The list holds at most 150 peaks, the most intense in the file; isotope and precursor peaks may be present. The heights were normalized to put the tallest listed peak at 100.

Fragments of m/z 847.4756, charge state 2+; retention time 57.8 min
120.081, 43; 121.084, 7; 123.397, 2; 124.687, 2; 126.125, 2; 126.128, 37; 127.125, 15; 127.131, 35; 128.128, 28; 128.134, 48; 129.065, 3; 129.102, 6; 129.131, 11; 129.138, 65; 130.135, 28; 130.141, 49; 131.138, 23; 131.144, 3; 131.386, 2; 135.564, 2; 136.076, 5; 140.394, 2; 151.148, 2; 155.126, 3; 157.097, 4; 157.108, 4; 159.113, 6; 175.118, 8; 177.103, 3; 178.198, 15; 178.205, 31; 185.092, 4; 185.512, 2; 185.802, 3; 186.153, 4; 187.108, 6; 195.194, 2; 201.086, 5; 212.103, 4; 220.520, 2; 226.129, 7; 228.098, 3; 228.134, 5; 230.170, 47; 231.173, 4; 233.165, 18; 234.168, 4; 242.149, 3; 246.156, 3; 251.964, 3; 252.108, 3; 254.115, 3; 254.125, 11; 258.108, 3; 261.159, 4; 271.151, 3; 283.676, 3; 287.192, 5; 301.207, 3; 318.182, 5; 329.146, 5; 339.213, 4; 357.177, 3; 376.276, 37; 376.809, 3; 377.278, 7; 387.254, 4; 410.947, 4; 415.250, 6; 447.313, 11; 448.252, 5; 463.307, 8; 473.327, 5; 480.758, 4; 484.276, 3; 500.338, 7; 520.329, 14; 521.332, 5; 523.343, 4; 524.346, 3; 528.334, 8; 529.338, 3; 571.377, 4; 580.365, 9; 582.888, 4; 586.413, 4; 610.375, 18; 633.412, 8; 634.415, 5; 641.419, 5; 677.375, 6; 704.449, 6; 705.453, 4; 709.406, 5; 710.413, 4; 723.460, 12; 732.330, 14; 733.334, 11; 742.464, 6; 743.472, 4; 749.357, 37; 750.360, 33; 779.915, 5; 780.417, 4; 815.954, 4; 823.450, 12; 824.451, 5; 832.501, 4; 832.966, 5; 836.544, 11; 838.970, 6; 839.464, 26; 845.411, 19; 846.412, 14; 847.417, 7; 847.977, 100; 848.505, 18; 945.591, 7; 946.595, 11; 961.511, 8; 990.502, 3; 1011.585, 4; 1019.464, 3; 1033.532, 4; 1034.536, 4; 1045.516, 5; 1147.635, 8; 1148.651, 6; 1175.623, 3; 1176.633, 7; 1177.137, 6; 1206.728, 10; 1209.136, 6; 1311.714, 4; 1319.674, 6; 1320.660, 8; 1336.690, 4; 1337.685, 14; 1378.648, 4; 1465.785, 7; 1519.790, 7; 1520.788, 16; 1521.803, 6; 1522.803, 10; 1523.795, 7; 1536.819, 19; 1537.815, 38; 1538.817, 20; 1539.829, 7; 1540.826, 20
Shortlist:
1. RNLYSDLQALGSK(+229.16) (confidence 0.99)
PTMs: a TMT 6/10/11-plex tag on K13
Molecular formula: C71[13C]4H125N20[15N]O23
Mass error: +0.3 ppm
Intensity explained: 43%
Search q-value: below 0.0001
Species: Mus musculus
Order not shown by the fragments: R1-N2, L3-D6
Marked peaks: reporter ion (129.138), reporter ion (130.141), reporter ion (128.134), intact tag (230.170), y1 (376.276), b6 (749.357), reporter ion (126.128), reporter ion (127.131), b6 isotope (750.360), reporter ion (128.128), reporter ion (130.135), reporter ion (131.138), b7-NH3 (845.411), reporter ion (127.125), b7-NH3 isotope (846.412), b6-NH3 (732.330), y3 (520.329), reporter ion (129.131), b6-NH3 isotope (733.334), b2-NH3 (254.125), y2 (463.307), y4 (633.412), y7 (945.591), y1 isotope (377.278), b7-NH3 2nd isotope (847.417), y5 (704.449), y4 isotope (634.415), y3 isotope (521.332), immonium Y (136.076), intact tag isotope (231.173), y5 isotope (705.453), y6 (832.501), reporter ion (131.144), b8 (990.502), internal DLQ (357.177), b2 (271.151), internal ALG (242.149), reporter ion (126.125)

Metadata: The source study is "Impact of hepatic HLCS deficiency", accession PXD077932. The material is from Mus musculus. Digestion protease: trypsin. Data were collected with HCD fragmentation on Orbitrap Fusion Lumos.